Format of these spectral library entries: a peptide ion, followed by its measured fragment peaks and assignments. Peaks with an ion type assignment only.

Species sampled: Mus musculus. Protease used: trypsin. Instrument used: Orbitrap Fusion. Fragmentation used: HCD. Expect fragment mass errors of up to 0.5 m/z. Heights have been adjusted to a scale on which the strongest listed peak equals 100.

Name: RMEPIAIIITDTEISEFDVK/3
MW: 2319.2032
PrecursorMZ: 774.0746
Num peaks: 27
129.03 11 a1 or y1-H2O
147.07 14 y1
246.17 16 y2
314.18 11 b5²⁺
361.13 14 y3
406.24 37 b7²⁺
462.73 50 b8²⁺
508.22 26 y4
637.38 19 y5
668.89 11 b12-H2O²⁺
698.38 41 b6
724.38 39 y6
725.33 23 y6 iso1
811.44 100 b7
812.50 49 b7 iso1
837.32 23 y7
924.51 79 b8
925.53 42 b8 iso1
966.47 13 y8
1037.66 42 b9
1067.53 25 y9
1182.58 33 y10
1183.62 21 y10 iso1
1283.59 53 y11
1284.66 26 y11 iso1
1396.72 14 y12
1397.57 9 y12 iso1
Match confidence: 0.99

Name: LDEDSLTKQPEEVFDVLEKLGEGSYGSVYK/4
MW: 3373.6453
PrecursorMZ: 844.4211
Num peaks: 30
120.16 10 imm F
129.11 21 y1-H2O
136.06 37 imm Y
201.07 28 a2
229.10 33 b2
310.22 11 y2
358.22 21 b3
473.18 15 b4
553.36 10 y5
644.57 11 y12²⁺
693.40 27 b12²⁺
716.44 14 y6
742.92 14 b13²⁺
765.51 30 y14²⁺
782.62 49 y21³⁺
815.11 32 y15²⁺
840.22 26 parent-H2O⁴⁺
872.62 64 y16²⁺
901.79 38 y24³⁺
946.05 100 y17²⁺
968.52 57 y26³⁺
1006.72 42 y27³⁺
1044.48 64 b18²⁺
1049.88 77 y28³⁺
1088.18 58 y29³⁺
1124.85 14 y20²⁺
1159.63 14 y11
1173.35 50 y21²⁺
1249.20 10 b22-H2O²⁺
1385.48 11 b12
Match confidence: 0.99

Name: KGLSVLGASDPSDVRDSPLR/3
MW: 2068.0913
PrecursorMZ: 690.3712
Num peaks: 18
175.11 6 y1
421.99 53 y7²⁺
472.35 8 y4
485.39 7 b5
571.50 100 y10²⁺
598.51 6 b6
684.70 26 parent-H2O³⁺
736.54 24 y14²⁺
741.62 59 b15²⁺
790.34 60 b16-H2O²⁺
793.10 22 y15²⁺
813.43 7 b9
928.46 27 b10
929.45 13 b10 iso1
942.59 4 y18²⁺
1141.60 2 y10
1227.53 9 b13
1228.66 4 b13 iso1
Match confidence: 0.99